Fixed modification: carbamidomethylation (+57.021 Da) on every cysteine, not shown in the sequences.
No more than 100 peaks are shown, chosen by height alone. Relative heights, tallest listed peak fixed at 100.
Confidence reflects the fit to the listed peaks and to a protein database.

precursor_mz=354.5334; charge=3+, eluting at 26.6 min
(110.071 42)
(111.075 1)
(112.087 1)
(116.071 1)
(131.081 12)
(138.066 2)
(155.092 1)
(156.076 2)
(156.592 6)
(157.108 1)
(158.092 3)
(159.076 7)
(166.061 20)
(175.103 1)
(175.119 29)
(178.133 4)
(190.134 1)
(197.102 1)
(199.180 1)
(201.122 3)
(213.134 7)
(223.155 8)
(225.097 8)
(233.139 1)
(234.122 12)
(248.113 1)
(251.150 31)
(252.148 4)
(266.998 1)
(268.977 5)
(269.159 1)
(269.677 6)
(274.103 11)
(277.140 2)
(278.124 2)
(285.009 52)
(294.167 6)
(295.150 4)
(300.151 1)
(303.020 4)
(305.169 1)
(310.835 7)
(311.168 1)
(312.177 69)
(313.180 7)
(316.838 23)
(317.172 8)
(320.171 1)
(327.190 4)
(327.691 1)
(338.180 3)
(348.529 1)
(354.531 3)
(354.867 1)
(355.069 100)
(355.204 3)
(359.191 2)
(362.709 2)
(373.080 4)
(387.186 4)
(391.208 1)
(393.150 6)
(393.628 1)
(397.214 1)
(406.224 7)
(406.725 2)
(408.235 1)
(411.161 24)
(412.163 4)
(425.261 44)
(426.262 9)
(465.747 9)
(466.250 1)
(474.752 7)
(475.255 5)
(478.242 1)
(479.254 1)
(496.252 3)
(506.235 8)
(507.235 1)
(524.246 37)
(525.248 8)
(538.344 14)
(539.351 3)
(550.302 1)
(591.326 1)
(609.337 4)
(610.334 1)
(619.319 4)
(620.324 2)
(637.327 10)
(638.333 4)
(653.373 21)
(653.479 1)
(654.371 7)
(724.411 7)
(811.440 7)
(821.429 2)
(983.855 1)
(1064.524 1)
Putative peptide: IHSADIIHR (99%)
Share of listed intensity explained: 69% | Taxon: Homo sapiens | Measured neutral mass: 1060.578 Da | Residues whose order the peaks leave open: none
Marked peaks: 312.177 y2 | 425.261 y3 | 110.071 imm. H | 524.246 b5 | 251.150 b2 | 175.119 y1 | 411.161 int HSAD | 316.838 y8³⁺ | 653.373 y5 | 538.344 y4 | 131.081 int SA-CO | 274.103 int SAD | 637.327 b6 | 465.747 y8-H2O²⁺ | 426.262 y3 M+1 | 506.235 b5-H2O | 223.155 a2 | 225.097 int HS | 317.172 y8³⁺ M+1 | 525.248 b5 M+1 | 159.076 int SA | 724.411 y6 | 313.180 y2 M+1 | 213.134 y3²⁺ | 406.224 y7²⁺ | 474.752 y8²⁺ | 811.440 y7 | 654.371 y5 M+1 | 156.592 y2²⁺ | 269.677 y4²⁺ | 294.167 y2-H2O | 475.255 y8²⁺ M+1 | 412.163 int HSAD M+1 | 638.333 b6 M+1 | 295.150 y2-NH3 | 619.319 b6-H2O | 327.190 y5²⁺ | 609.337 a6 | 387.186 int SADI | 496.252 a5 | 338.180 b3 | 158.092 y1-NH3 | 354.531 prec³⁺ | 539.351 y4 M+1 | 362.709 y6²⁺ | 620.324 b6-H2O M+1 | 406.725 y7²⁺ M+1 | 466.250 y8-H2O²⁺ M+1 | 391.208 b4-H2O | 507.235 b5-H2O M+1 | 157.108 y1-H2O | 111.075 imm. H M+1 | 327.691 y5²⁺ M+1 | 397.214 y7-H2O²⁺ | 408.235 y3-NH3 | 348.529 prec-H2O³⁺ | 197.102 int HS-CO | 354.867 prec³⁺ M+1 | 112.087 imm. R-NH3 | 320.171 b3-H2O | 233.139 b2-H2O

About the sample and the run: Organism: Homo sapiens. The peptide ions were fragmented by HCD.